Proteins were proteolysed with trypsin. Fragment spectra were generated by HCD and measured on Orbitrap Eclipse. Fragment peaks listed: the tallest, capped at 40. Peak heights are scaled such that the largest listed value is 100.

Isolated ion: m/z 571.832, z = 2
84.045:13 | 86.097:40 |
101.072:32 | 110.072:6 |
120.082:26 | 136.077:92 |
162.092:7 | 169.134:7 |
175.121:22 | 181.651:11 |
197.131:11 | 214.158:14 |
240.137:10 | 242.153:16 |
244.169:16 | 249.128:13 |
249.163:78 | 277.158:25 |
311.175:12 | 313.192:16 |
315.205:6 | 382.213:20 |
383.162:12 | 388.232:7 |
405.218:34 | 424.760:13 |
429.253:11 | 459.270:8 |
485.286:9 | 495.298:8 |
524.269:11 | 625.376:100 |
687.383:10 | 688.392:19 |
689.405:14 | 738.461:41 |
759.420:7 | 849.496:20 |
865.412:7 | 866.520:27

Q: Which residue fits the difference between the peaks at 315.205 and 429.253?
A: Gap of 114.048 observed, consistent with residue mass 114.043 for asparagine (N).

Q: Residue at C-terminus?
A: Lysine (K).

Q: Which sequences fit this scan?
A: YLQLPVNAPK (secure, 99%)

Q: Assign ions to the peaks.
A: 84.045 imm Q-NH3, 86.097 imm L/I, 101.072 imm Q, 136.077 imm Y, 169.134 int. PV-CO, 197.131 int. PV, 214.158 int. LQ-CO, 242.153 int. LQ, 244.169 y2+, 249.163 a2+, 277.158 b2+, 311.175 int. PVN, 313.192 y6++, 315.205 y3+, 382.213 int. PVNA, 405.218 b3+, 429.253 y4+, 625.376 y6+, 738.461 y7+, 849.496 y8-NH3+, 866.520 y8+

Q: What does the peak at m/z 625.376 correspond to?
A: The ion at m/z 625.376 is y6+, corresponding to the last 6 residues (PVNAPK), charge 1+.

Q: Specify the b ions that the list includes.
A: b2 and b3.

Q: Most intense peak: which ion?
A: m/z 625.376 is due to y6+, that is, the last 6 residues (PVNAPK), charge 1+.